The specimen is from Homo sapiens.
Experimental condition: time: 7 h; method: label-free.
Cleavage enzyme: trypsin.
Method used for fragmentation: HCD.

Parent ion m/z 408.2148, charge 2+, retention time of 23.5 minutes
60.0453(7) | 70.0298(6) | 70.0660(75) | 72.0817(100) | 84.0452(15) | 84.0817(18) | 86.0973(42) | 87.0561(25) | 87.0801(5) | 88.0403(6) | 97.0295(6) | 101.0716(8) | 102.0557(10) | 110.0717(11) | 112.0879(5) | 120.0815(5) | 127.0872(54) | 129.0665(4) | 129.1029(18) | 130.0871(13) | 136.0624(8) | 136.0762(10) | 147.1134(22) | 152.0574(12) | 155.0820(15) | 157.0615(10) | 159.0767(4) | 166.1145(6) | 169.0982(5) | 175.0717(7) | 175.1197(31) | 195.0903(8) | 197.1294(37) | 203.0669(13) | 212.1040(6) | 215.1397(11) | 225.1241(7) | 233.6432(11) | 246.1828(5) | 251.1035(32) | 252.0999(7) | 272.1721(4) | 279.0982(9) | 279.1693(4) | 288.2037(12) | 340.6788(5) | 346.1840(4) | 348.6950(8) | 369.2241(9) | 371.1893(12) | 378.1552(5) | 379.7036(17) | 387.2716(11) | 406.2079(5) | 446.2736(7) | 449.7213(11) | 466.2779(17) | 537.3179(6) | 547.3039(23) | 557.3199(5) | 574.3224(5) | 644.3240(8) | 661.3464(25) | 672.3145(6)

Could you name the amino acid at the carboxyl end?
R, that is, arginine.

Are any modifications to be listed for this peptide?
Yes. Modification entry: carbamidomethylation on C4.

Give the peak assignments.
y1 at 175.12, y2 at 288.20, y3 at 387.27, y4 at 547.30, y5 at 661.35, y6++ at 379.70, b2 at 155.08, y5-NH3 at 644.32, y6-NH3++ at 371.19, b3-NH3 at 252.10, a2 at 127.09, int(PN) at 212.10, P immonium at 70.07, V immonium at 72.08, L/I immonium at 86.10, N immonium at 87.06, R-NH3 immonium at 112.09

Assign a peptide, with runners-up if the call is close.
* GPNC[Carbamidomethyl]VIR - near certain

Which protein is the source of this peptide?
Structural maintenance of chromosomes flexible hinge domain-containing protein 1 (SMCHD1, A6NHR9), residues 880 to 886.

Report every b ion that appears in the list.
b2.